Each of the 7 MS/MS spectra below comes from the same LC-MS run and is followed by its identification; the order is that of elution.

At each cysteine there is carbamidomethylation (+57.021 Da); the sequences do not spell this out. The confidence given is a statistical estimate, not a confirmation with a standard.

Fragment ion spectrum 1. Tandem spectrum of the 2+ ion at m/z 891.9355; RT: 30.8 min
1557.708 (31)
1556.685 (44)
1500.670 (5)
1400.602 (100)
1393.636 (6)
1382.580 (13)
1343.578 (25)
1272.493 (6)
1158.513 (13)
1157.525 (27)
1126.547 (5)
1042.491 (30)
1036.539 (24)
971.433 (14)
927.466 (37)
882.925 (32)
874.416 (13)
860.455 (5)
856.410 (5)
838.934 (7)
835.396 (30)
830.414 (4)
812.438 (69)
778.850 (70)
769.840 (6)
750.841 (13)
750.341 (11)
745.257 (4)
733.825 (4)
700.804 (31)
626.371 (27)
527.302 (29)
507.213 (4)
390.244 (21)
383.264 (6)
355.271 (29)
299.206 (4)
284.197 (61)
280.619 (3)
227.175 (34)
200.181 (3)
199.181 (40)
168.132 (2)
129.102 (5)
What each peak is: {"390.244": "y3 +RSK", "527.302": "y4 +H", "626.371": "y5 +V", "812.438": "y7 +GE", "927.466": "y8 +D", "1042.491": "y9 +D", "1157.525": "y10 +D", "1343.578": "y12 +GE", "1400.602": "y13 +G", "700.804": "y13^2", "750.341": "y14^2 +V", "1556.685": "y15 +G", "778.850": "y15^2", "835.396": "y16^2 +L", "227.175": "b2 +IL", "284.197": "b3 +G", "383.264": "b4 +V", "856.410": "b9", "971.433": "b10 +D", "1393.636": "b14", "129.102": "y1-18", "1382.580": "y13-18", "769.840": "y15-18^2", "199.181": "a2", "355.271": "a4", "882.925": "precursor-18^2", "750.841": "y14^2 M+1"}
Sequence: ILGVGGEDDDGEVHRSK
Probability: 99%
Other candidates: none found
Chemical formula: C73H119N23O29 | Bond coverage: 12 of 16 | Organism: Homo sapiens

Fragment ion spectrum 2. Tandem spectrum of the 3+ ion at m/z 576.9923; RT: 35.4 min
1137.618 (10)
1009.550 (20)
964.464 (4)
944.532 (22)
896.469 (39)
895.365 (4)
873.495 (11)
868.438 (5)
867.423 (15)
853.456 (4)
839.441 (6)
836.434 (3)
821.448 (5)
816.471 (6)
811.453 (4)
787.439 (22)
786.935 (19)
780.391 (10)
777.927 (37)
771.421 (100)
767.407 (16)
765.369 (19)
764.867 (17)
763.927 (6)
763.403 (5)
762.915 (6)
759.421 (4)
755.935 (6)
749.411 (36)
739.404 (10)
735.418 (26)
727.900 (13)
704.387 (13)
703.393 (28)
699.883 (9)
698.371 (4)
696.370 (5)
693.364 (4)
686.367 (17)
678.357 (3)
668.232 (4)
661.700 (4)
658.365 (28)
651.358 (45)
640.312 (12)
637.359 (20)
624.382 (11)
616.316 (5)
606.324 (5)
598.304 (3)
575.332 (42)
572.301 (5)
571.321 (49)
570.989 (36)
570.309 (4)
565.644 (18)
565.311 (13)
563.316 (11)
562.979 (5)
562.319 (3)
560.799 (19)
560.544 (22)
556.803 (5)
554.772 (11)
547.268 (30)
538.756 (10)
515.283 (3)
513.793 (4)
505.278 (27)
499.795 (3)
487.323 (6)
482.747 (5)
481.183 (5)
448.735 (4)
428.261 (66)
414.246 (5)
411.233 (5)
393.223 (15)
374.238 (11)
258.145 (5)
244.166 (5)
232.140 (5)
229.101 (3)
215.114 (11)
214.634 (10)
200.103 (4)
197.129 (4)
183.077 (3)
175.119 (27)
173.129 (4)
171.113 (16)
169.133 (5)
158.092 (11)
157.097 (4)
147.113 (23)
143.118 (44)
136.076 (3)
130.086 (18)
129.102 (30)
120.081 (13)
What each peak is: {"175.119": "y1 +R", "232.140": "y2 +G", "428.261": "y4 +PV", "214.634": "y4^2", "575.332": "y5 +F", "703.393": "y6 +Q", "816.471": "y7 +L", "873.495": "y8 +G", "944.532": "y9 +A", "658.365": "y12^2 +SQR", "171.113": "b2 +AV", "258.145": "b3 +S", "414.246": "b4 +R", "393.223": "b7^2 +SQR", "513.793": "b10^2 +AGL", "651.358": "b12^2 +QF", "699.883": "b13^2 +P", "749.411": "b14^2 +V", "777.927": "b15^2 +G", "158.092": "y1-17", "215.114": "y2-17", "411.233": "y4-17", "686.367": "y6-17", "727.900": "y13-17^2", "771.421": "y14-17^2", "839.441": "b8-17", "896.469": "b9-17", "448.735": "b9-17^2", "1009.550": "b10-17", "505.278": "b10-17^2", "1137.618": "b11-17", "143.118": "a2", "570.989": "precursor-18^3", "571.321": "precursor-17^3", "129.102": "int VG-28", "157.097": "int VG", "169.133": "int PV-28", "197.129": "int PV", "120.081": "immonium F"}
Sequence: AVSRSQRAGLQFPVGR
Probability: 99%
Other candidates: none found
Chemical formula: C74H125N27O21 | Bond coverage: 12 of 15

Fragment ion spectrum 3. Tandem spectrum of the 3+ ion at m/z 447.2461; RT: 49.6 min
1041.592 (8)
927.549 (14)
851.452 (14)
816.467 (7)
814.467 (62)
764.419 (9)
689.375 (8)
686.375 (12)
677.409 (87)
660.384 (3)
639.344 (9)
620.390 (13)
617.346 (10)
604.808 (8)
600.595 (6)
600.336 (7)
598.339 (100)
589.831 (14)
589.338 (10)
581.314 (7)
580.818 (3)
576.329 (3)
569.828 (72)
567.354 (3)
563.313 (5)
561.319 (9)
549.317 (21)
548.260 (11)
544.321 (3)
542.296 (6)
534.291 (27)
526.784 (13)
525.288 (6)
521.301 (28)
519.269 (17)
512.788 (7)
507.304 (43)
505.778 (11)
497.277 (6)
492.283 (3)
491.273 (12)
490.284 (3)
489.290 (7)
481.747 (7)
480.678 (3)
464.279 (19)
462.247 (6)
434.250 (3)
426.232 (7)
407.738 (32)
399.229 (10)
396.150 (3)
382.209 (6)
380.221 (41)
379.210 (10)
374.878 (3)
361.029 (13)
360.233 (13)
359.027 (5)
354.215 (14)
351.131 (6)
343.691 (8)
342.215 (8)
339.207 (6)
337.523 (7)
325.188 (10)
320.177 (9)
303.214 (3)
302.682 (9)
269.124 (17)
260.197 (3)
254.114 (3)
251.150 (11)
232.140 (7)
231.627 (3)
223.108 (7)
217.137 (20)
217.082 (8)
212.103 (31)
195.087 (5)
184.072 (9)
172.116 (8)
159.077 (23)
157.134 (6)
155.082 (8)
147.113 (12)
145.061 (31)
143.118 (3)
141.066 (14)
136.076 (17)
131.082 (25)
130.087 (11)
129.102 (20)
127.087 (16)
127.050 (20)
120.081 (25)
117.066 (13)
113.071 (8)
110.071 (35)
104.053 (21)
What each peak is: {"147.113": "y1 +K", "303.214": "y2 +R", "360.233": "y3 +G", "507.304": "y4 +F", "620.390": "y5 +L", "677.409": "y6 +G", "339.207": "y6^2", "814.467": "y7 +H", "407.738": "y7^2", "927.549": "y8 +L", "464.279": "y8^2", "1041.592": "y9 +N", "521.301": "y9^2", "569.828": "y10^2 +P", "380.221": "y10^3", "598.339": "y11^2 +G", "145.061": "b1 +[Carbamyl]-T", "129.102": "y1-18", "130.087": "y1-17", "489.290": "y4-18", "660.384": "y6-17", "399.229": "y7-17^2", "512.788": "y9-17^2", "561.319": "y10-17^2", "589.831": "y11-17^2", "184.072": "b2-18", "396.150": "b4-17", "481.747": "b9-18^2", "117.066": "a1", "127.087": "int GP-28", "155.082": "int GP", "195.087": "int HG", "212.103": "int PN", "251.150": "int LH", "269.124": "int GPN", "325.188": "int PNL", "382.209": "int GPNL", "462.247": "int PNLH", "519.269": "int PNLHG", "110.071": "immonium H", "120.081": "immonium F"}
Sequence: [Carbamyl]-TGPNLHGLFGRK
Probability: 99%
Other candidates: none found
Chemical formula: C59H94N20O16 | Bond coverage: 11 of 11 | Organism: Homo sapiens

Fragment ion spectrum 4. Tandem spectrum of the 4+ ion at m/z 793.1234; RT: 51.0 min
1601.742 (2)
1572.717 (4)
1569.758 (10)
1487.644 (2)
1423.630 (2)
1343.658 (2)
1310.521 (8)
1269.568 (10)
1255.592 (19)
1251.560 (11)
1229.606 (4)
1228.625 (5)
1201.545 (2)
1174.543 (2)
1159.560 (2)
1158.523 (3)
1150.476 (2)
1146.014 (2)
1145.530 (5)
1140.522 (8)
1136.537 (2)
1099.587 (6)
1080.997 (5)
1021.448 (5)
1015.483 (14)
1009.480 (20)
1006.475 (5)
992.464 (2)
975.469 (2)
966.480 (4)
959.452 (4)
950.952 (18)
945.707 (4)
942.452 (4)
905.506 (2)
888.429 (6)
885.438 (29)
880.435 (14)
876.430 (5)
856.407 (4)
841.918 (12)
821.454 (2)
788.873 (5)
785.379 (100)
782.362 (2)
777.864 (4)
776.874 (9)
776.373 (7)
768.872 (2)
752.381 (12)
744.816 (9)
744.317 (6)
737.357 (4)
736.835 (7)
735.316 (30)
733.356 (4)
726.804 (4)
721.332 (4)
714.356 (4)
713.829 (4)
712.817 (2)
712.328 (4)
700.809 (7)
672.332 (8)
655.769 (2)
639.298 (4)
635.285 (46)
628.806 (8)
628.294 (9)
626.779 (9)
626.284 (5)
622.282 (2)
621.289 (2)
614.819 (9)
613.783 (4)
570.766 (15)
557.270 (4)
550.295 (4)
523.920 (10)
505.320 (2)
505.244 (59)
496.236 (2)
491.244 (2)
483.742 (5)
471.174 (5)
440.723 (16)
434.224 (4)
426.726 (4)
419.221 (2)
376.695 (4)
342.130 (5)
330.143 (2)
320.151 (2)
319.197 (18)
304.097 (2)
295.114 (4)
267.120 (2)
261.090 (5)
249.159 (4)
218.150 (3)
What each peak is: {"218.150": "y2 +AK", "319.197": "y3 +T", "434.224": "y4 +D", "905.506": "y8", "1099.587": "y10 +GH", "550.295": "y10^2", "1228.625": "y11 +E", "614.819": "y11^2", "1343.658": "y12 +D", "672.332": "y12^2", "1569.758": "y14 +PE", "785.379": "y14^2", "523.920": "y14^3", "841.918": "y15^2 +L", "885.438": "y16^2 +S", "950.952": "y17^2 +M", "1015.483": "y18^2 +E", "1080.997": "y19^2 +M", "1145.530": "y20^2 +E", "295.114": "b3 +[Carbamyl]-GGH", "639.298": "b6 +SRT", "320.151": "b6^2", "752.381": "b7 +L", "376.695": "b7^2", "880.435": "b8 +Q", "440.723": "b8^2", "1009.480": "b9 +E", "505.244": "b9^2", "1140.522": "b10 +M", "570.766": "b10^2", "1269.568": "b11 +E", "635.285": "b11^2", "700.809": "b12^2 +M", "1487.644": "b13 +S", "744.317": "b13^2", "776.373": "y14-18^2", "776.874": "y14-17^2", "876.430": "y16-18^2", "942.452": "y17-17^2", "1006.475": "y18-18^2", "621.289": "b6-18", "992.464": "b9-17", "496.236": "b9-18^2", "1251.560": "b11-18", "626.284": "b11-18^2", "626.779": "b11-17^2", "735.316": "b13-18^2", "267.120": "a3", "788.873": "precursor-17^4", "261.090": "int EM", "342.130": "int PED", "471.174": "int PEDE", "744.816": "b13^2 M+1"}
Sequence: [Carbamyl]-GGHSRTLQEMEMSLPEDEGHTRTLDTAK
Probability: 99%
Other candidates: none found
Chemical formula: C128H209N41O49S2 | Bond coverage: 17 of 27 | Organism: Homo sapiens

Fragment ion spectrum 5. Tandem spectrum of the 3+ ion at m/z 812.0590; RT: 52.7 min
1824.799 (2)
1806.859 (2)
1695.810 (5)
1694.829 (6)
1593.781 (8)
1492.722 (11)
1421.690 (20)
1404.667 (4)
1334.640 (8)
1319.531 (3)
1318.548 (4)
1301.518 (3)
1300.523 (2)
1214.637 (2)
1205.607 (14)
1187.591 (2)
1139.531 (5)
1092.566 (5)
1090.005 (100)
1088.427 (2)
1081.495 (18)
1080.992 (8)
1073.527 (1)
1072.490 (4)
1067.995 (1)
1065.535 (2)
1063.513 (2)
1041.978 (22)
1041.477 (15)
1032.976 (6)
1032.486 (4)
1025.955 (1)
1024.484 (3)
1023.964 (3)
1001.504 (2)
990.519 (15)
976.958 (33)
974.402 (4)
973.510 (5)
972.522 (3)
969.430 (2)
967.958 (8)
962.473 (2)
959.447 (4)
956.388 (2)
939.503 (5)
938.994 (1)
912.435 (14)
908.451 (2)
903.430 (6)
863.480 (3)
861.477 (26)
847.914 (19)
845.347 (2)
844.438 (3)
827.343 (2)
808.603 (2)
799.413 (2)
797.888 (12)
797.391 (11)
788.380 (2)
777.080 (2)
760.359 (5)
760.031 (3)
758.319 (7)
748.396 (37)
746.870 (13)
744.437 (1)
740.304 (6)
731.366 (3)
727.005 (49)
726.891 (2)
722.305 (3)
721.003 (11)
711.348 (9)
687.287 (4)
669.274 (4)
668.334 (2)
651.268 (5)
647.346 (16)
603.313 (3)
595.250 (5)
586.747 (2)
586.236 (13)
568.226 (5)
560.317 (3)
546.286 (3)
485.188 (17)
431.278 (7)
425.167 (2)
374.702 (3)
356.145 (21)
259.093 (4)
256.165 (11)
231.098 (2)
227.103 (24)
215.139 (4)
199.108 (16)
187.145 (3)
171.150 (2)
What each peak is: {"431.278": "y3 +RQK", "560.317": "y4 +E", "647.346": "y5 +S", "748.396": "y6 +T", "374.702": "y6^2", "861.477": "y7 +I", "990.519": "y8 +E", "546.286": "y9^2 +T", "1205.607": "y10 +N", "603.313": "y10^2", "1334.640": "y11 +E", "1421.690": "y12 +S", "711.348": "y12^2", "1492.722": "y13 +A", "746.870": "y13^2", "1593.781": "y14 +T", "797.391": "y14^2", "1694.829": "y15 +T", "847.914": "y15^2", "912.435": "y16^2 +E", "976.958": "y17^2 +E", "1041.477": "y18^2 +E", "1090.005": "y19^2 +P", "727.005": "y19^3", "1139.531": "y20^2 +V", "760.031": "y20^3", "256.165": "b2 +[Carbamyl]-LV", "731.366": "y6-17", "844.438": "y7-17", "972.522": "y8-18", "973.510": "y8-17", "1187.591": "y10-18", "1404.667": "y12-17", "788.380": "y14-18^2", "1806.859": "y16-17", "903.430": "y16-18^2", "967.958": "y17-18^2", "1032.486": "y18-18^2", "1032.976": "y18-17^2", "1080.992": "y19-18^2", "1081.495": "y19-17^2", "187.145": "int IT-28", "199.108": "int PE-28", "215.139": "int IT", "227.103": "int PE", "231.098": "int ET", "259.093": "int EE", "356.145": "int PEE", "485.188": "int PEEE", "586.236": "int PEEET", "687.287": "int PEEETT", "760.359": "y20^3 M+1", "797.888": "y14^2 M+1", "1041.978": "y18^2 M+1"}
Sequence: [Carbamyl]-LVPEEETTASENTEITSERQK
Probability: 99%
Other candidates: none found
Chemical formula: C99H164N28O43 | Bond coverage: 18 of 20 | Organism: Homo sapiens

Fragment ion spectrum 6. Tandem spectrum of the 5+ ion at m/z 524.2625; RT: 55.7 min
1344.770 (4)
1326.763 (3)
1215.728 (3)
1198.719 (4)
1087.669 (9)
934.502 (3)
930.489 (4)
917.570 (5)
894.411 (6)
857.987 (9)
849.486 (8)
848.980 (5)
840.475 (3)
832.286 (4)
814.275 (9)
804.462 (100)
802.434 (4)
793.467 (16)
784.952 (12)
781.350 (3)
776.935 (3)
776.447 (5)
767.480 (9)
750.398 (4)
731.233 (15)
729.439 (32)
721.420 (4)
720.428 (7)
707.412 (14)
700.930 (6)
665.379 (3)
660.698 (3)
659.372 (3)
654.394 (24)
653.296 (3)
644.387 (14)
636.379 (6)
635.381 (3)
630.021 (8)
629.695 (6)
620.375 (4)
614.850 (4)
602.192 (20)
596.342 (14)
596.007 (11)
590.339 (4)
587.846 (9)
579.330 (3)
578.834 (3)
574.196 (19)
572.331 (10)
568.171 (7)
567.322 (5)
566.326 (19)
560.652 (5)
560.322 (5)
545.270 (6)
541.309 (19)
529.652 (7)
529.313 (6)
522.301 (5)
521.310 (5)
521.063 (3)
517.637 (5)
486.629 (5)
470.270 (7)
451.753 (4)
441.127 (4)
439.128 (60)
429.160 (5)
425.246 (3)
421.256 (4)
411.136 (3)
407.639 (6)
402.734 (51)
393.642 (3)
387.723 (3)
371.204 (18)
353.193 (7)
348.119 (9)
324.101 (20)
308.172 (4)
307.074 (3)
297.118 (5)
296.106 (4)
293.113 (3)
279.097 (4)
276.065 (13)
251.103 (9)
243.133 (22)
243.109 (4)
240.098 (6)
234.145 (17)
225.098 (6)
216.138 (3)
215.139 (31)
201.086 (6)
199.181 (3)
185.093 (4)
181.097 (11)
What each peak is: {"234.145": "y2 +SK", "371.204": "y3 +H", "470.270": "y4 +V", "541.309": "y5 +A", "654.394": "y6 +L", "767.480": "y7 +L", "587.846": "y10^2 +NRH", "644.387": "y11^2 +L", "700.930": "y12^2 +L", "729.439": "y13^2 +G", "486.629": "y13^3", "793.467": "y14^2 +Q", "529.313": "y14^3", "857.987": "y15^2 +E", "572.331": "y15^3", "596.007": "y16^3 +A", "629.695": "y17^3 +T", "324.101": "b2 +YC", "439.128": "b3 +D", "602.192": "b4 +Y", "731.233": "b5 +E", "832.286": "b6 +T", "216.138": "y2-18", "353.193": "y3-18", "636.379": "y6-18", "578.834": "y10-18^2", "579.330": "y10-17^2", "635.381": "y11-18^2", "720.428": "y13-18^2", "784.952": "y14-17^2", "848.980": "y15-18^2", "849.486": "y15-17^2", "814.275": "b6-18", "296.106": "a2", "411.136": "a3", "574.196": "a4", "201.086": "int AE", "225.098": "int HS", "251.103": "int DY-28", "276.065": "int CD", "279.097": "int DY", "293.113": "int YE", "308.172": "int AVH", "421.256": "int LAVH", "568.171": "int CDYE", "529.652": "y14^3 M+1", "596.342": "y16^3 M+1"}
Sequence: YCDYETAEQGLLNRHLLAVHSK
Probability: 99%
Other candidates: none found
Chemical formula: C114H177N33O36S | Bond coverage: 17 of 21 | Organism: Homo sapiens

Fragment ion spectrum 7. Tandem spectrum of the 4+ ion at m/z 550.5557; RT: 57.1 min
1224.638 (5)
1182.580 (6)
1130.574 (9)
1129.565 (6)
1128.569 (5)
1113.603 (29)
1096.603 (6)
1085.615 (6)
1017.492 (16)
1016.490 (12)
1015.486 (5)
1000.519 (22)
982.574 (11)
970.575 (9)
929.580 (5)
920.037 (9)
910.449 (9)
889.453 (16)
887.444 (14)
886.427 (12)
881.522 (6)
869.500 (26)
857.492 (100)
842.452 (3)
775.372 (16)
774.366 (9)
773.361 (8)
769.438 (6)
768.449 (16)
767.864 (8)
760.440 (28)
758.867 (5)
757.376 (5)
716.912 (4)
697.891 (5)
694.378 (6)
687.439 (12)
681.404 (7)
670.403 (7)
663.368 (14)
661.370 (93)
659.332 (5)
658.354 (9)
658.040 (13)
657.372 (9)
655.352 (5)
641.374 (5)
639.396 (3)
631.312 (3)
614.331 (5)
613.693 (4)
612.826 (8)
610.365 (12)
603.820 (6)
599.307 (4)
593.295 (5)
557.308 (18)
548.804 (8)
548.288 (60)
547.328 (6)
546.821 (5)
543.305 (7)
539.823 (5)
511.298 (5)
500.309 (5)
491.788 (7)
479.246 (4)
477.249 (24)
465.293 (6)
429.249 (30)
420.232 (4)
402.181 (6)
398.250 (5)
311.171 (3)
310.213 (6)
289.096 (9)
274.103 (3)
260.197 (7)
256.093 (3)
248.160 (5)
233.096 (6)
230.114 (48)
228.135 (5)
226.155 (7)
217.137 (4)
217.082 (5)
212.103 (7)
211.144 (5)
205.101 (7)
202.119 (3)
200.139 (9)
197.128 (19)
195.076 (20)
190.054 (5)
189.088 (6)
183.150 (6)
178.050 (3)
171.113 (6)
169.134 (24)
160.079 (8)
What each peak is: {"260.197": "y2 +LK", "420.232": "y3 +C", "477.249": "y4 +G", "548.288": "y5 +A", "661.370": "y6 +L", "760.440": "y7 +V", "857.492": "y8 +P", "429.249": "y8^2", "970.575": "y9 +L", "869.500": "y16^2", "920.037": "y17^2 +T", "613.693": "y17^3", "657.372": "y18^3 +M", "230.114": "b2 +TQ", "212.103": "b2-18", "202.119": "a2", "169.134": "int PV-28", "171.113": "int AV", "183.150": "int LP-28", "189.088": "int TS", "197.128": "int PV", "205.101": "int MT-28", "211.144": "int LP", "226.155": "int PK", "233.096": "int MT", "289.096": "int AGC", "310.213": "int LPV", "402.181": "int LAGC", "511.298": "int REPK"}
Sequence: TQMTSAVREPKLPVLAGCLK
Probability: 99%
Other candidates: none found
Chemical formula: C95H167N27O28S2 | Bond coverage: 11 of 19 | Organism: Homo sapiens

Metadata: Sample source (organism): Homo sapiens. Protease: trypsin. The peptide ions were fragmented by HCD.